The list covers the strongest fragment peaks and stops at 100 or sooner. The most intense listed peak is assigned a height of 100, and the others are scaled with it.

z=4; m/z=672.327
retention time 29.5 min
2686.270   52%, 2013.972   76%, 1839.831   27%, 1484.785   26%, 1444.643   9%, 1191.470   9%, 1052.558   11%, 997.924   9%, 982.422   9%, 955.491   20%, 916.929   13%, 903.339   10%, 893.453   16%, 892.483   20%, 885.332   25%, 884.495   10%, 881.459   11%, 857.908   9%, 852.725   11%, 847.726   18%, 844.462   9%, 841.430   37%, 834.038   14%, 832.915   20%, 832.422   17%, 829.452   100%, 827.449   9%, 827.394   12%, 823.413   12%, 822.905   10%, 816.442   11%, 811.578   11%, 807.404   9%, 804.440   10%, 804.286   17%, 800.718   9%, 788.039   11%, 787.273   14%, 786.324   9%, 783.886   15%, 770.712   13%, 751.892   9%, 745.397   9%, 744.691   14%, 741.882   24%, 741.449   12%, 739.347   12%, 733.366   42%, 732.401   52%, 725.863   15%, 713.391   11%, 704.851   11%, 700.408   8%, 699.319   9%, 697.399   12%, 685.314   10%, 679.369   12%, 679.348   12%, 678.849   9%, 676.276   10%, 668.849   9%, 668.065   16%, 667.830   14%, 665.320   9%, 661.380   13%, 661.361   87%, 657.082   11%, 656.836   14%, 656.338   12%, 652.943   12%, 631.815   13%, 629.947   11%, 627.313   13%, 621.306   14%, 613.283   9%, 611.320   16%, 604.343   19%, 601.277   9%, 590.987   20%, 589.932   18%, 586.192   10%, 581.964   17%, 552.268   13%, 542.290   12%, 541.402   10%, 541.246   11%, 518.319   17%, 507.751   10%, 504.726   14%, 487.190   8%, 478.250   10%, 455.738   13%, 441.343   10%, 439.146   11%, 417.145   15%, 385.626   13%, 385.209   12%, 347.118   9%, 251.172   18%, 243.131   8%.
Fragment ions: 417.145 -> b4 | 604.343 -> y5 | 661.361 -> y6 | 667.830 -> prec-18^4 | 678.849 -> y13^2 | 679.348 -> y13^2 iso1 | 732.401 -> y7 | 804.286 -> b8 | 829.452 -> y8 | 892.483 -> y16^2 | 1484.785 -> y14 | 1839.831 -> b17-18
Best candidate: M(ox)GPDNGSEVWLKLEGNNPAGSVKDR 0.90
PTMs: oxidation on M1
Calculated mass: 2685.2817 Da
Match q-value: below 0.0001
From protein: Cysteine synthase B (cysM, P16703)
Protein positions: 19-43
Organism: Escherichia coli
Observed mass: 2685.279 Da
Order taken from the database: M1-D4, N5-E8, W10-L11, L13-N17, S21-R25

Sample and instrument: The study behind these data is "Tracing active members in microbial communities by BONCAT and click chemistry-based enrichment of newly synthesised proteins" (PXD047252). The study covers Saccharomyces cerevisiae and Escherichia coli str. K-12 substr. W3110. Experimental condition: extract: newly synthesised protein eluate (amino acid-blocked streptavidin beads). Protease: trypsin. Acquired on Bruker Daltonics timsTOF series.